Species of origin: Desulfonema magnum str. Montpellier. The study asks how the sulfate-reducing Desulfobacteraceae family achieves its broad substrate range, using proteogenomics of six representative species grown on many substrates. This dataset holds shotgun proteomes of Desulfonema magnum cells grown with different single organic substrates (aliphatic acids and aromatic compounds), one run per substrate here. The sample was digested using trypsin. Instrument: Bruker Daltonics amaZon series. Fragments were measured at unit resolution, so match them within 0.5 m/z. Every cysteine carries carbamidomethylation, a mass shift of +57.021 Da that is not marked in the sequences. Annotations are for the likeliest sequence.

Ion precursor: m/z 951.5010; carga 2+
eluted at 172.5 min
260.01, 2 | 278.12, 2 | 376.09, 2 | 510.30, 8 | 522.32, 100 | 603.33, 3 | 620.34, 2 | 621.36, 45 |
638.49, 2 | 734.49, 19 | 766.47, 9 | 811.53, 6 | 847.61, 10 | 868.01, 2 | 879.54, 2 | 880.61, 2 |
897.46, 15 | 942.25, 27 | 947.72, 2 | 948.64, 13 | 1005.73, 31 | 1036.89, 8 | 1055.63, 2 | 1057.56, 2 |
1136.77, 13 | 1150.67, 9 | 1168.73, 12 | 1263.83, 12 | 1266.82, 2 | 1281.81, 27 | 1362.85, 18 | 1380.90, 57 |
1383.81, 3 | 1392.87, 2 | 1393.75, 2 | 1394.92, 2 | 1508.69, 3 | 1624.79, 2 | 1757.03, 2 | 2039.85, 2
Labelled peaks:
ion	m/z
y2 +MK	278.12
y4 +PF	522.32
y5 +V	621.36
y6 +I	734.49
y7 +L	847.61
y8 +T	948.64
y9 +G	1005.73
y10 +M	1136.77
y13 +GAQ	1392.87
b5	510.30
b7 +GA	638.49
b8 +Q	766.47
b9 +M	897.46
b11 +GT	1055.63
b12 +L	1168.73
b13 +I	1281.81
b14 +V	1380.90
b16 +PF	1624.79
y5-18	603.33
b7-18	620.34
b9-18	879.54
b12-18	1150.67
b13-18	1263.83
b14-18	1362.85
precursor-18(2+)	942.25
ID: APILDGAQMGTLIVPFMK
Est. probability: 0.99
Alternatives: none in contention
Molecular formula: C87H144N20O23S2
Precursor mass error: -14.7 ppm
Share of listed intensity explained: 91%
Cleavages seen: 10 of 17
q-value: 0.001
Protein: Sulfite reductase, dissimilatory-type, subunit alpha (dsrA, A0A975GRQ8)
Position in protein: 333-350
Protein's organism: Desulfonema magnum
Residues the ladder does not order: A1-D5, G6-A7, P15-F16, M17-K18